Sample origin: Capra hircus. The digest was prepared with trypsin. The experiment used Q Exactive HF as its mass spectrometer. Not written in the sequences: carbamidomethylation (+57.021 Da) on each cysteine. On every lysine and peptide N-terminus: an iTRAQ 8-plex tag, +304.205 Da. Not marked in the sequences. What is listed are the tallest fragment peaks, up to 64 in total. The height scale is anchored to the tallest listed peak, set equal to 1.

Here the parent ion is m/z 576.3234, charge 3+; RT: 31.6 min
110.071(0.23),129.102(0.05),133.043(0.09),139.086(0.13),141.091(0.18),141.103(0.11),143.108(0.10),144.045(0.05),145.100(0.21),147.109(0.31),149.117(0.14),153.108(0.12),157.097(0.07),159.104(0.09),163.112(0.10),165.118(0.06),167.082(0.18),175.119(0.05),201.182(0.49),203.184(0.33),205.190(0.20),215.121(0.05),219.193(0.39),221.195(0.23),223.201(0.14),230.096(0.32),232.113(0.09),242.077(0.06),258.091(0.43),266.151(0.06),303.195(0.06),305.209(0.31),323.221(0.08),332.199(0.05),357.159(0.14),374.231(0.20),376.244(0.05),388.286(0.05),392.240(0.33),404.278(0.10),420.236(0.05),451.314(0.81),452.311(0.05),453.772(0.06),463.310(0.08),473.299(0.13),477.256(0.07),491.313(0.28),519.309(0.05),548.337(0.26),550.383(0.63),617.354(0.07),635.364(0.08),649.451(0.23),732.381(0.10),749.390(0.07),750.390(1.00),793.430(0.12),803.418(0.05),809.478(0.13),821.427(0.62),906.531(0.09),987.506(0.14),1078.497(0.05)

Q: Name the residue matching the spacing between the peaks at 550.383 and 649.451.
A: Spacing 99.068 -> valine (V), residue mass 99.068.

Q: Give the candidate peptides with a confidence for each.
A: SVGSDAPCVVK
ID confidence: 99%
Alternative assignments: n/a

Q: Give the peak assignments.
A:
129.102: internal VG-CO
133.043: immonium C(cam)
157.097: internal VG
230.096: internal PC-CO
258.091: internal PC
305.209: intact tag
357.159: internal PCV
392.240: b_1
451.314: y_1
453.772: y_5 2+
463.310: a_2
473.299: b_2-H2O
491.313: b_2
548.337: b_3
550.383: y_2
617.354: b_4-H2O
635.364: b_4
649.451: y_3
732.381: b_5-H2O
750.390: b_5
793.430: a_6
803.418: b_6-H2O
809.478: y_4
821.427: b_6
906.531: y_5
1078.497: b_8

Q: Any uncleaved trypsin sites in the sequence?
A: Zero.

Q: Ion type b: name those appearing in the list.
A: b1, b2, b3, b4, b5, b6 and b8.